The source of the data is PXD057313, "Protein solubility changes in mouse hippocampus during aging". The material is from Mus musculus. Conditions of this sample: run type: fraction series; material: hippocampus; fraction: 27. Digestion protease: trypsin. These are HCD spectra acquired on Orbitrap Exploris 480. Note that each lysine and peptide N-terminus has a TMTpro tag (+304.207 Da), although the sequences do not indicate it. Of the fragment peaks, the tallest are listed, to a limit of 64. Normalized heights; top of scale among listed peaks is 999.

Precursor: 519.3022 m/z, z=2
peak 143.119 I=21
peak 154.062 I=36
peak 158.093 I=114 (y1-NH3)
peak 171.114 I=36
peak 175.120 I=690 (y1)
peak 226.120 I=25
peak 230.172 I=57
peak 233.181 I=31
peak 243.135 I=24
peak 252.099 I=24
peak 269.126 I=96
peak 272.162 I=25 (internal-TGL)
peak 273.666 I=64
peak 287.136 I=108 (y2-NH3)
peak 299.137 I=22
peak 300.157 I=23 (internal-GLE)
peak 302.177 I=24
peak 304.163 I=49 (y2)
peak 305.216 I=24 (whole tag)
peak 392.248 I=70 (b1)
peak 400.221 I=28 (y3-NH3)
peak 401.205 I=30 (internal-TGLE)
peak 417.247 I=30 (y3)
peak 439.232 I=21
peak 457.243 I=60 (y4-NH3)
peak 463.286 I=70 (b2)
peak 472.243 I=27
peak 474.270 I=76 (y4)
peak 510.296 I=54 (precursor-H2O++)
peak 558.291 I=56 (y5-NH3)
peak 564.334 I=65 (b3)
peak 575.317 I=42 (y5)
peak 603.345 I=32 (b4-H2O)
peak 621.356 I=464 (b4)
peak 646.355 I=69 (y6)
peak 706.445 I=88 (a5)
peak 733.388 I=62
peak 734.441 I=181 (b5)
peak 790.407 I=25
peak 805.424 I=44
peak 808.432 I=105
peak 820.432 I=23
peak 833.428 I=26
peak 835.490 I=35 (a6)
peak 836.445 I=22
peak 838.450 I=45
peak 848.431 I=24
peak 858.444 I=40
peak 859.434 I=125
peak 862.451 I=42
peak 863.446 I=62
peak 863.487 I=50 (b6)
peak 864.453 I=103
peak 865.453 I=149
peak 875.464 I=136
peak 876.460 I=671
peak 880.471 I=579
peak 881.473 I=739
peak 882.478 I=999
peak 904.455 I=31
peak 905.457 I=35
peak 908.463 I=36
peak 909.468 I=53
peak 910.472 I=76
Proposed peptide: SATGLER
Confidence in the match: 0.99
Explained intensity: 35%
Bond coverage: 6 of 6
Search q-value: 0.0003
Protein match: Inositol polyphosphate-4-phosphatase type I A (Inpp4a, Q9EPW0)
Measured neutral mass: 1036.590 Da
Order not shown by the fragments: none